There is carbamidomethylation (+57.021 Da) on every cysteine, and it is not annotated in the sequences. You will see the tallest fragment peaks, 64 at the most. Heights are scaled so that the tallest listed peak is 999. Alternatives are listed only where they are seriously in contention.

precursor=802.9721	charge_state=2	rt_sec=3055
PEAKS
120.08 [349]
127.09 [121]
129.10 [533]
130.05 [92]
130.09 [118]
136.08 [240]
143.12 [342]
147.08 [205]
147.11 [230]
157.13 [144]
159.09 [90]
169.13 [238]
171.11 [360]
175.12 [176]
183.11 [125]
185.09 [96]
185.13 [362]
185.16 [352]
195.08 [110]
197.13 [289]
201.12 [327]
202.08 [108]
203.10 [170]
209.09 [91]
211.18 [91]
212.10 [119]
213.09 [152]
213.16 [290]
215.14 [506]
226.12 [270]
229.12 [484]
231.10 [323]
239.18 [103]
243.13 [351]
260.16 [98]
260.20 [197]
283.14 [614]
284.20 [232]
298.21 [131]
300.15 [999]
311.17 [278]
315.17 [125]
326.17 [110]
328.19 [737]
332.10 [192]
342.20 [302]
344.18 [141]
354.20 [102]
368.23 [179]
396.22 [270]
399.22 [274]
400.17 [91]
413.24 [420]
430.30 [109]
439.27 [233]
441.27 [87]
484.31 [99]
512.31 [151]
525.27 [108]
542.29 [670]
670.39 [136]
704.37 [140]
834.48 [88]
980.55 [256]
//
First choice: VLDLAIPVNKPGQLQ [very strong, 99%]
Modified residues: none; Elemental formula: C73H125N19O21; Calculated mass: 1603.9297 Da; Error: -0.1 ppm; Bond coverage: 9 of 14; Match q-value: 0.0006
Assigned peaks:
  130.05 y1-NH3
  147.08 y1
  185.16 a2
  213.16 b2
  243.13 y2-NH3
  260.16 y2
  283.14 internal PGQ
  298.21 internal LAI
  300.15 internal DLA
  311.17 internal PVN
  328.19 b3
  342.20 internal LDL
  396.22 internal PGQL
  413.24 internal LDLA
  439.27 internal PVNK
  441.27 b4
  484.31 a5
  512.31 b5
  525.27 y5-NH3
  542.29 y5
  670.39 y6
  980.55 y9

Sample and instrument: Peptides were generated by digestion with trypsin. Fragmentation: HCD.